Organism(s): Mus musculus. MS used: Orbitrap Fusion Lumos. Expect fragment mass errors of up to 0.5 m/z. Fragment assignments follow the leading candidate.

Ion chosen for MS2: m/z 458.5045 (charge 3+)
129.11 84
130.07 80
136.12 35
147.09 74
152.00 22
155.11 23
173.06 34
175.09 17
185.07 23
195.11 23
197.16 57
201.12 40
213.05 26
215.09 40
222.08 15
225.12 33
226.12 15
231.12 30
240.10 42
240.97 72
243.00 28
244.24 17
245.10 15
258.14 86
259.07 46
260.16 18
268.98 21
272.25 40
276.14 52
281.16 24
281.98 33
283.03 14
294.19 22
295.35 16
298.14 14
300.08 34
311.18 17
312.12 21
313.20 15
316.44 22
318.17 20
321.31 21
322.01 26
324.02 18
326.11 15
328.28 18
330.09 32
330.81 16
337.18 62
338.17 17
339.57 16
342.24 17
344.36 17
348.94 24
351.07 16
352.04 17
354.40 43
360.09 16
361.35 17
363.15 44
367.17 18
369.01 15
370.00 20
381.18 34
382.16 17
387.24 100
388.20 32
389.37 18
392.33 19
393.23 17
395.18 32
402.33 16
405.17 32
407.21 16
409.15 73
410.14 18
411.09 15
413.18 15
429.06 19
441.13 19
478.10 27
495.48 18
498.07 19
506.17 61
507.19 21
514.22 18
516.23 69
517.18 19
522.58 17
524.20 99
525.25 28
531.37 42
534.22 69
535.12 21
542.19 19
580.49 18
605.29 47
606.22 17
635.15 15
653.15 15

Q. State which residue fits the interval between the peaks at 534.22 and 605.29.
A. A residue mass of 71.04, that of alanine (A), matches the observed gap of 71.07.

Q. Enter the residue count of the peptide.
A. The peptide has 11 residues.

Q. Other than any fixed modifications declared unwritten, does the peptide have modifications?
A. Yes. Mods: phosphorylation on S3.

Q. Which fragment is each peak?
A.
y1-H2O 129.11
y1 147.09
a2 215.09
b2 243.00
y2 276.14
y3 405.17
y4 534.22
y4 M+1 535.12
y5 605.29
y5 M+1 606.22

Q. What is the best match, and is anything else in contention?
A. EIS[+79.9663]DDEAEEEK, probability 0.99

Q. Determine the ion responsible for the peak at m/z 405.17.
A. Identity of m/z 405.17: y3 - the last 3 residues (EEK), charge 1+.

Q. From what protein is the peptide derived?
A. Heat shock protein HSP 90-beta (Hsp90ab1, P11499), residues 224 to 234.

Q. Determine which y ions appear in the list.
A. y1, y2, y3, y4 and y5.